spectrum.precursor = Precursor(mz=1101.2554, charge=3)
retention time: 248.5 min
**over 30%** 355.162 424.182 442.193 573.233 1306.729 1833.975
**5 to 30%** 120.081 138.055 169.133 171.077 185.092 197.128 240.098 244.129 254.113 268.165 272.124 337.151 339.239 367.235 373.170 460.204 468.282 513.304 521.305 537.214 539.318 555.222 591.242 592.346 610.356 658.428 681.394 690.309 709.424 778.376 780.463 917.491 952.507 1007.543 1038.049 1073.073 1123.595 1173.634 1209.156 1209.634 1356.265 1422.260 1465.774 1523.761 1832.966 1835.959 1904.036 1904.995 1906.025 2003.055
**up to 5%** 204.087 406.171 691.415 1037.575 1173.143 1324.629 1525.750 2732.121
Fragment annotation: imm(F) (120.081); int VP-CO (169.133); b(2) (185.092); int VP (197.128); a(3) (244.129); b(3)-H2O (254.113); int PVA (268.165); b(3) (272.124); b(4)-H2O (355.162); int VPVA (367.235); b(4) (373.170); b(5)-H2O (442.193); b(5) (460.204); int PVAVT (468.282); int PVAVTA (539.318); b(6)-H2O (573.233); b(6) (591.242); y(5) (658.428); b(7) (690.309); y(17)²⁺ (952.507); y(8) (1007.543); y(19)²⁺ (1037.575); y(20)²⁺ (1073.073); y(21)²⁺ (1123.595); y(22)²⁺ (1173.143); y(10) (1209.634); y(25)²⁺ (1306.729); y(26)²⁺ (1356.265); y(13) (1523.761); y(16) (1832.966); y(16) isotope (1833.975); y(17) (1904.036); y(18) (2003.055)
Peptide call: (+42.01)-AASTSMVPVAVTAAVAPVLSINSDFSDLREIK - 0.99
Molecular formula: C145H241N37O48S
Error: +5.1 ppm
Intensity explained: 65%
Bonds covered: 17 of 31
Protein: Cell division cycle protein 23 homolog (CDC23, Q9UJX2)
Location: 2-33
Precursor neutral mass: 3300.744 Da

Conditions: Source species: Homo sapiens. Protease: trypsin. Ion dissociation was performed by HCD.